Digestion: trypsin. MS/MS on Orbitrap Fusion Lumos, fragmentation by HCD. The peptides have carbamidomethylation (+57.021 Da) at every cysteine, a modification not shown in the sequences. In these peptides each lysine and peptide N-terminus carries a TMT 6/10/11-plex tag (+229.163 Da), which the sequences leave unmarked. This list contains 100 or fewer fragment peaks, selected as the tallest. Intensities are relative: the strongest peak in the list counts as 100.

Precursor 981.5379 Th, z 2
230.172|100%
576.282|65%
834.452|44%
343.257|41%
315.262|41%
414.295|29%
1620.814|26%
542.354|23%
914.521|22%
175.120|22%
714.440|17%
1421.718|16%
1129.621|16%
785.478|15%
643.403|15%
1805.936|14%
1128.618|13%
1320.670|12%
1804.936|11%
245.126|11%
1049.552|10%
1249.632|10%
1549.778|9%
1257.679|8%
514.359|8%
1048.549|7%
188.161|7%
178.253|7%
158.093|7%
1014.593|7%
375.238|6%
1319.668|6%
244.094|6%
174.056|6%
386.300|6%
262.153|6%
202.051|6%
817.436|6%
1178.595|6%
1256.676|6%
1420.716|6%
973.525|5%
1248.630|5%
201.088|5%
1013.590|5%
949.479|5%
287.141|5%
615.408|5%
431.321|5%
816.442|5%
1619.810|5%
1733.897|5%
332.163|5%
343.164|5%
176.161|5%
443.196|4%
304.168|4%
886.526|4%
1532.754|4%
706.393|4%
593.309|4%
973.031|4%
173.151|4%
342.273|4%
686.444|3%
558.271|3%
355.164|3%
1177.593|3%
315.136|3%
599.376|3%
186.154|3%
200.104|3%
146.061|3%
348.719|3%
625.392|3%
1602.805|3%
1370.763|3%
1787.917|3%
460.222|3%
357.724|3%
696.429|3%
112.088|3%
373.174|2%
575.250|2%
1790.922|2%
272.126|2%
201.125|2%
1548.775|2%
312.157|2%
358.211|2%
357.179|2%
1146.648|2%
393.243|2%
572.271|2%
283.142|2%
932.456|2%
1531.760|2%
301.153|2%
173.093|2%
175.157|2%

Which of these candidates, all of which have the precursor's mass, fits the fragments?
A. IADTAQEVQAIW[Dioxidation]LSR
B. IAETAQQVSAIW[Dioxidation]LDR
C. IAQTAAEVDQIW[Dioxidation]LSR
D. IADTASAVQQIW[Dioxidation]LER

The answer is C. Matched b and y ions stand at 11 for A, 6 for B, 24 for C and 6 for D.

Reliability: probable, 90%
Peak assignments: 230.172 -> cleaved tag; 576.282 -> y4-NH3; 834.452 -> y6; 343.257 -> b1; 315.262 -> a1; 414.295 -> b2; 542.354 -> b3; 914.521 -> b7; 175.120 -> y1; 714.440 -> b5; 1129.621 -> b9 isotope; 785.478 -> b6; 643.403 -> b4; 1128.618 -> b9; 245.126 -> y2-NH3; 1257.679 -> b10 isotope; 514.359 -> a3; 1048.549 -> y8; 158.093 -> y1-NH3; 1014.593 -> b8 isotope; 375.238 -> y3; 1319.668 -> y11; 244.094 -> internal DQ; 386.300 -> a2; 262.153 -> y2; 1256.676 -> b10; 1420.716 -> y12; 1248.630 -> y10; 201.088 -> internal AE; 1013.590 -> b8; 949.479 -> y7; 615.408 -> a4; 816.442 -> y6-H2O; 1619.810 -> y14; 332.163 -> internal IW[Dioxidation]; 343.164 -> internal VDQ; 304.168 -> internal IW[Dioxidation]-CO; 886.526 -> a7; 706.393 -> y5; 593.309 -> y4; 686.444 -> a5; 1177.593 -> y9; 200.104 -> internal AQ; 625.392 -> b4-H2O; 460.222 -> internal QIW[Dioxidation]; 696.429 -> b5-H2O; 112.088 -> imm R-NH3; 373.174 -> internal TAAE; 575.250 -> internal DQIW[Dioxidation]; 272.126 -> internal AAE; 201.125 -> internal LS; 1548.775 -> y13; 358.211 -> y3-NH3; 357.179 -> internal DQI; 283.142 -> internal AQT-H2O; 932.456 -> y7-NH3; 1531.760 -> y13-NH3; 301.153 -> internal AQT; 173.093 -> internal TA